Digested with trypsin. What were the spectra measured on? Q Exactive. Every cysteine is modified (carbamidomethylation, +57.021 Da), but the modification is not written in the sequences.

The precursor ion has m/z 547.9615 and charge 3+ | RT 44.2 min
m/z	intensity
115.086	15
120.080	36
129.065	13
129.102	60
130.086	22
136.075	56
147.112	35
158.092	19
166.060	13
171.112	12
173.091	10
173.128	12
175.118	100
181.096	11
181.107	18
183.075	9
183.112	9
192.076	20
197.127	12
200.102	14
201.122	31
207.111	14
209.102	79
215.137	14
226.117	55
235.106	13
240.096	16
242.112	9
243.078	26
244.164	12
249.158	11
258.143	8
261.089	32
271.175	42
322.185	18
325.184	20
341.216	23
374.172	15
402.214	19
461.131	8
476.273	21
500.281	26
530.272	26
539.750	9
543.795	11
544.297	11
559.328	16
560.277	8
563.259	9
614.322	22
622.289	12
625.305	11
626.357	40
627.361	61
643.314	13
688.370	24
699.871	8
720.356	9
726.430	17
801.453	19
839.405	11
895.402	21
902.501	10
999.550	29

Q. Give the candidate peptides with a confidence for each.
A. AHISFSPTLEQQRK, probability 0.99

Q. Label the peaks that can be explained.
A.
120.08  imm(F)
129.10  y1-H2O
130.09  y1-NH3
147.11  y1
181.11  a2
209.10  b2
322.19  b3
500.28  y8^2+
543.80  y9^2+
544.30  y9^2+ 13C
559.33  y4
625.31  b6-H2O
643.31  b6
688.37  y5
801.45  y6
902.50  y7
999.55  y8